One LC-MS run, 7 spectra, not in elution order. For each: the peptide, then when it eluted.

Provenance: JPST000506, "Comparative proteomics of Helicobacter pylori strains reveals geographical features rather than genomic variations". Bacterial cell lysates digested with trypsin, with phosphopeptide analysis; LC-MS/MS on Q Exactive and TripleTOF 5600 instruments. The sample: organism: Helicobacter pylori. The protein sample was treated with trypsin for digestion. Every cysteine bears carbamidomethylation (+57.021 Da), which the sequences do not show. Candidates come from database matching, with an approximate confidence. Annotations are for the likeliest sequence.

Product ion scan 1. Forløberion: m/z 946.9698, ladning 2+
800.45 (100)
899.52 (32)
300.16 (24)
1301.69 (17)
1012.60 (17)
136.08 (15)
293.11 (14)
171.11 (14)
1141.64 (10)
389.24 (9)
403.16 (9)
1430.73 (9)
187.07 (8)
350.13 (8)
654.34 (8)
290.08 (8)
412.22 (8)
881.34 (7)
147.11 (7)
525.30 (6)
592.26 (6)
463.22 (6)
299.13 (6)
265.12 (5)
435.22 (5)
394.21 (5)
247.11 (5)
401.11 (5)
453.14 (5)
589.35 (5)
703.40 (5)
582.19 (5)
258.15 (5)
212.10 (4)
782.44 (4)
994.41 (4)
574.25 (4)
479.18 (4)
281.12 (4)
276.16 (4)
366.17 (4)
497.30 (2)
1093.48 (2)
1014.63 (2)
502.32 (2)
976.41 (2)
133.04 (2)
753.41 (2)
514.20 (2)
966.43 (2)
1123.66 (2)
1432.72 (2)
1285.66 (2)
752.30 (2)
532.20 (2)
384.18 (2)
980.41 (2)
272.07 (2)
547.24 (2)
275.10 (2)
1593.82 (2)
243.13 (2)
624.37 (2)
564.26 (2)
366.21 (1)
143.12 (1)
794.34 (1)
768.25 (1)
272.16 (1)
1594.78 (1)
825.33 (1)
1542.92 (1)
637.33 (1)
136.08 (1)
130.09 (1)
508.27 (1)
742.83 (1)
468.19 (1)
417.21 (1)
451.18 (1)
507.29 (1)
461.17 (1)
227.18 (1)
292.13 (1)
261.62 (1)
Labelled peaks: y1 = 147.11 | y2 = 276.16 | y3 = 389.24 | y4 = 502.32 | y5 = 589.35 | y6 = 703.40 | y7 = 800.45 | y8 = 899.52 | y9 = 1012.60 | y10 = 1141.64 | y11 = 1301.69 | y12 = 1430.73 | b2 = 171.11 | b3 = 300.16 | b4 = 463.22 | b5 = 592.26 | b6 = 752.30 | b7 = 881.34 | b8 = 994.41 | b9 = 1093.48 | y1-NH3 = 130.09 | y2-H2O = 258.15 | y7-H2O = 782.44 | b5-H2O = 574.25 | b8-H2O = 976.41 | a2 = 143.12 | a3 = 272.16 | a4 = 435.22 | a5 = 564.26 | a8 = 966.43 | int(GE) = 187.07 | int(PN) = 212.10 | int(LL) = 227.18 | int(EI) = 243.13 | int(EY-CO) = 265.12 | int(EC-H2O) = 272.07 | int(EY-H2O) = 275.10 | int(PNS-H2O) = 281.12 | int(EC) = 290.08 | int(EY) = 293.11 | int(PNS) = 299.13 | int(GEY) = 350.13 | int(CEI) = 403.16 | int(PNSL) = 412.22 | int(YEC) = 453.14 | int(GEYE) = 479.18 | int(PNSLL) = 525.30 | int(ECEI) = 532.20 | int(EYEC) = 582.19 | int(PNSLLE) = 654.34 | immonium C(cam) = 133.04 | immonium Y = 136.08
Candidates, best first:
- LGEYECEIVPNSLLEK, probability 99%
Recorded at 119.9 min

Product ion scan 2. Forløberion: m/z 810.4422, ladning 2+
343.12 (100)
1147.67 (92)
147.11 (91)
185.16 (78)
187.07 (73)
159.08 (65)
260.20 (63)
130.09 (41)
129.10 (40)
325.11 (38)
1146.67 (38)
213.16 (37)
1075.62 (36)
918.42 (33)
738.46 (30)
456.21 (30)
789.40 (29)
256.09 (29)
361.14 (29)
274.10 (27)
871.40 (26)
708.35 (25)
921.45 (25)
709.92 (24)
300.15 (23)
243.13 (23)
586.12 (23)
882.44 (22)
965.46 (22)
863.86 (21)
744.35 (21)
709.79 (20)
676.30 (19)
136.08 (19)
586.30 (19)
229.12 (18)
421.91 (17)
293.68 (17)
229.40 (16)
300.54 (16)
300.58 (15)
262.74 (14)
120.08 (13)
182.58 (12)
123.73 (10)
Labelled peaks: y1 = 147.11 | y2 = 260.20 | y6 = 738.46 | y9 = 1075.62 | y10 = 1146.67 | b2 = 187.07 | b3 = 274.10 | b4 = 361.14 | b9 = 882.44 | y1-H2O = 129.10 | y1-NH3 = 130.09 | b3-H2O = 256.09 | b4-H2O = 343.12 | b5-H2O = 456.21 | a2 = 159.08 | int(VI-CO) = 185.16 | int(VI) = 213.16 | int(EV) = 229.12 | int(LE) = 243.13
Candidates, best first:
- DASSIASHIHLEVIK, probability 99%
Recorded at 74.9 min

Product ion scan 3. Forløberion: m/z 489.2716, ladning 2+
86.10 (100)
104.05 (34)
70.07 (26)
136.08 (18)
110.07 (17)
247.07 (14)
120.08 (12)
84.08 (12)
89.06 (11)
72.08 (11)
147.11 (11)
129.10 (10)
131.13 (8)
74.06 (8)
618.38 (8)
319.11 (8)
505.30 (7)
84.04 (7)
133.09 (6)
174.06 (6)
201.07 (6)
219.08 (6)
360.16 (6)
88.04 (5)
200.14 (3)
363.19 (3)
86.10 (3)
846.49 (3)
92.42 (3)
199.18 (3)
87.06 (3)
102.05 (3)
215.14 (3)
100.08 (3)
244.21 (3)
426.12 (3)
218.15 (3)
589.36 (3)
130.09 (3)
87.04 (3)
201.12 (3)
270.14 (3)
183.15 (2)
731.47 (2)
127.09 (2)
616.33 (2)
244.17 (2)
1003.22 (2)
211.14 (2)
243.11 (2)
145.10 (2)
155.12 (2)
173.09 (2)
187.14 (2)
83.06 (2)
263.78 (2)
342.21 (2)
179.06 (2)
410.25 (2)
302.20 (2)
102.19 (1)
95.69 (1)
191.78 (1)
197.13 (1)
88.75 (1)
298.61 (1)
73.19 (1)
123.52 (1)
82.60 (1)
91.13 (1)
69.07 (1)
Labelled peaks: y1 = 147.11 | y2 = 218.15 | y5 = 505.30 | y6 = 618.38 | y7 = 731.47 | y8 = 846.49 | b2 = 247.07 | b3 = 360.16 | y1-H2O = 129.10 | y1-NH3 = 130.09 | y2-H2O = 200.14 | y2-NH3 = 201.12 | a2 = 219.08 | immonium K-NH3 = 84.08 | immonium L/I = 86.10 | immonium D = 88.04 | immonium M = 104.05
Candidates, best first:
- MDLLSSLAK, probability 99%
Recorded at 103.5 min

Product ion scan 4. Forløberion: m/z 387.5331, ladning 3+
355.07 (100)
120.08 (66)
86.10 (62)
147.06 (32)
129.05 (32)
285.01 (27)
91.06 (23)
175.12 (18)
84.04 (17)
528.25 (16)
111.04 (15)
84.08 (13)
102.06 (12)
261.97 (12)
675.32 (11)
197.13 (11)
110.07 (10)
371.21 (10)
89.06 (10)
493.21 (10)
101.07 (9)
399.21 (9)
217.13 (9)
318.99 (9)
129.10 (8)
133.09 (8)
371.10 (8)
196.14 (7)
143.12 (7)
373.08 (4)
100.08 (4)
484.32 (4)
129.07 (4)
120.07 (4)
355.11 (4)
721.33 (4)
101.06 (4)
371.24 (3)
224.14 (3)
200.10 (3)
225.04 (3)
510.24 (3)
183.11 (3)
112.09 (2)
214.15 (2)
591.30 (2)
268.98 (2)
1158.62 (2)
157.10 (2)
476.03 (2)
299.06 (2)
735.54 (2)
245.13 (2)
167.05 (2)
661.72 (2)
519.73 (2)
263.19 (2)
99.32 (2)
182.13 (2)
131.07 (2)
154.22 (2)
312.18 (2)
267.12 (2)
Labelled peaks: y1 = 175.12 | y2 = 312.18 | y3 = 399.21 | y4 = 528.25 | y5 = 675.32 | y4-H2O = 510.24 | b2-H2O = 224.14 | b3-H2O = 371.21 | a1 = 101.07 | a2 = 214.15 | immonium E-H2O = 84.04 | immonium L/I = 86.10 | immonium E = 102.06 | immonium H = 110.07 | immonium R-NH3 = 112.09 | immonium F = 120.08
Candidates, best first:
- QIFPFESHR, probability 99%
Recorded at 20.8 min

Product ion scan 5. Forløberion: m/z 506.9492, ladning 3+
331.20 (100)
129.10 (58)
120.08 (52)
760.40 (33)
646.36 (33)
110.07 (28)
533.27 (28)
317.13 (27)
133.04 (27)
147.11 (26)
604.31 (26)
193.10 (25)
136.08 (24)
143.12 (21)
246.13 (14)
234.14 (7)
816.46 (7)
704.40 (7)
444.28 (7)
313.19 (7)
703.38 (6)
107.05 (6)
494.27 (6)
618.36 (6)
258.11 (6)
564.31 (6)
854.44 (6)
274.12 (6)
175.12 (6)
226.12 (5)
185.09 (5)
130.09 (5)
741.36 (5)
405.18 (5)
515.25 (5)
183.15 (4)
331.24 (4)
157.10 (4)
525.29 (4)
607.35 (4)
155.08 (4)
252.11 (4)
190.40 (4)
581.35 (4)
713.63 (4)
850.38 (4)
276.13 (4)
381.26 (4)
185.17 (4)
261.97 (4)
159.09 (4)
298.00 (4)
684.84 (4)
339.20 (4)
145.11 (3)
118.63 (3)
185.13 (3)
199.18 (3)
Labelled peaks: y1 = 147.11 | y2 = 234.14 | y3 = 331.20 | y4 = 444.28 | y5 = 604.31 | y6 = 703.38 | y7 = 760.40 | b4 = 533.27 | b5 = 646.36 | b7 = 816.46 | y1-H2O = 129.10 | y1-NH3 = 130.09 | y3-H2O = 313.19 | y3-H2O^2 = 157.10 | a5 = 618.36 | int(PS) = 185.09 | int(CI-CO) = 246.13 | int(QE) = 258.11 | int(CI) = 274.12 | int(FQ) = 276.13 | int(GVC) = 317.13 | int(FQE) = 405.18 | immonium F = 120.08 | immonium C(cam) = 133.04
Candidates, best first:
- KFQEILGVCIPSK, probability 99%
Recorded at 96.4 min

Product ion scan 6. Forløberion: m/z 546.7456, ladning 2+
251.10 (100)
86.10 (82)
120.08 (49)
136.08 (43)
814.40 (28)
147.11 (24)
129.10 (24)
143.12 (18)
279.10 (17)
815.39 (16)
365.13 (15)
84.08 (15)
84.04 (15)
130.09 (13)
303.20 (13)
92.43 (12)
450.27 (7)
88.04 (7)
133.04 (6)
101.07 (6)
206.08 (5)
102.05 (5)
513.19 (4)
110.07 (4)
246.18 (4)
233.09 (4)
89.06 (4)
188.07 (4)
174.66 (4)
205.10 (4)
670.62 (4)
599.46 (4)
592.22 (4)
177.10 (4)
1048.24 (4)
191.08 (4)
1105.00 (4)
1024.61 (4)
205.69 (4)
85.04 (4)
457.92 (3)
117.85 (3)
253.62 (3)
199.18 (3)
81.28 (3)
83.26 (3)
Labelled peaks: y1 = 147.11 | y2 = 246.18 | y3 = 303.20 | y4 = 450.27 | y7 = 814.40 | b2 = 279.10 | y1-H2O = 129.10 | y1-NH3 = 130.09 | a1 = 88.04 | a2 = 251.10 | int(GF-CO) = 177.10 | int(GF) = 205.10 | int(GFC) = 365.13 | immonium K-NH3 = 84.08 | immonium F = 120.08 | immonium C(cam) = 133.04 | immonium Y = 136.08
Candidates, best first:
- DYGFCFGVK, probability 99%
Recorded at 99.0 min

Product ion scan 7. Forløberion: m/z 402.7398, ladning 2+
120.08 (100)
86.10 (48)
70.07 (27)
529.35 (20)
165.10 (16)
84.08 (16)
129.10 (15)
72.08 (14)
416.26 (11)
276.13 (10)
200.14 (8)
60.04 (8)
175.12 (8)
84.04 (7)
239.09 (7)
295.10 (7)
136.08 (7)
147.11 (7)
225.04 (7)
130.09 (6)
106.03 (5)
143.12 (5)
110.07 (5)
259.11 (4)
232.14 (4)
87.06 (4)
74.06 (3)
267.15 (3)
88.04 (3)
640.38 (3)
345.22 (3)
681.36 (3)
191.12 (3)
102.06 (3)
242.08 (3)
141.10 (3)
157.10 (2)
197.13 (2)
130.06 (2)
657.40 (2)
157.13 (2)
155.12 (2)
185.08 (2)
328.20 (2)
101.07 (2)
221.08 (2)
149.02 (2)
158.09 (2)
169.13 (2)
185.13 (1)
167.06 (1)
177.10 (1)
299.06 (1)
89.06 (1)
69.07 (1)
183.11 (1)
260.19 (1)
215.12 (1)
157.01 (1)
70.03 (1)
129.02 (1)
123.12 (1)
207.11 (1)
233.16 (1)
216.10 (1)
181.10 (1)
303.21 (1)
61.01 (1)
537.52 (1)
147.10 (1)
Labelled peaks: y1 = 175.12 | y2 = 232.14 | y3 = 345.22 | y4 = 416.26 | y5 = 529.35 | b2 = 276.13 | y1-NH3 = 158.09 | y2-NH3 = 215.12 | y3-NH3 = 328.20 | y6-NH3 = 640.38 | b2-NH3 = 259.11 | int(IA-CO) = 157.13 | int(IA) = 185.13 | immonium Q-NH3 = 84.04 | immonium L/I = 86.10 | immonium Q = 101.07 | immonium F = 120.08
Candidates, best first:
- FQIALGR, probability 99%
Recorded at 22.7 min